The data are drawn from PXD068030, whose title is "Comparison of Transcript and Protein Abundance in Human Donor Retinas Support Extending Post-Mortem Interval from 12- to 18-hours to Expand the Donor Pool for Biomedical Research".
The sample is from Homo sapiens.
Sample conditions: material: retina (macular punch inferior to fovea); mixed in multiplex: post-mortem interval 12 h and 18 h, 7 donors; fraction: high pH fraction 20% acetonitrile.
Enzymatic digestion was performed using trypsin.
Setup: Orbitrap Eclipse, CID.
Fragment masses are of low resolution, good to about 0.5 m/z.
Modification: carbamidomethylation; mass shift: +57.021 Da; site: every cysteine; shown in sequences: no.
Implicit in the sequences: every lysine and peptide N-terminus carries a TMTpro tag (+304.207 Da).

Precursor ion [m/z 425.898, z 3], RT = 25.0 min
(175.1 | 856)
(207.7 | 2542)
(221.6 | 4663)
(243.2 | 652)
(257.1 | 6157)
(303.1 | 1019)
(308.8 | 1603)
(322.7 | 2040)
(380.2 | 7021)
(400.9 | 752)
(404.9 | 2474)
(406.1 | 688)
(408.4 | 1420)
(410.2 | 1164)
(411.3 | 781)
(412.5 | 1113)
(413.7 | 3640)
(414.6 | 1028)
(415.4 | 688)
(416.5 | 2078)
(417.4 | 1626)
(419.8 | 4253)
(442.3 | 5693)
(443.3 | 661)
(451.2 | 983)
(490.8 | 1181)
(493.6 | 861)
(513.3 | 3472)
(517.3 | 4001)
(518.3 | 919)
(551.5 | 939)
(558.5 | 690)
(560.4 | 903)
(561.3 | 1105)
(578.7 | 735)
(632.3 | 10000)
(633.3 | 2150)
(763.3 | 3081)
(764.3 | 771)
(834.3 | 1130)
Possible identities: {"HAMDTLQR": "99%"}
PTMs: only the fixed ones | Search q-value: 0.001 | Protein: Metastasis-associated protein MTA2 (MTA2, O94776) | Protein positions: 233-240 | Taxon: Homo sapiens | Precursor neutral mass: 1274.672 Da | Peptide ends: one end was not made by the enzyme
What each peak is: 175.1: y_1; 303.1: y_2; 517.3: y_4; 632.3: y_5; 763.3: y_6; 834.3: y_7; 442.3: b_1; 221.6: b_1^2; 513.3: b_2; 257.1: b_2^2; 322.7: b_3^2; 380.2: b_4^2; 551.5: b_7^2; 419.8: precursor-H2O^3; 443.3: b_1 M+1; 518.3: y_4 M+1; 633.3: y_5 M+1; 764.3: y_6 M+1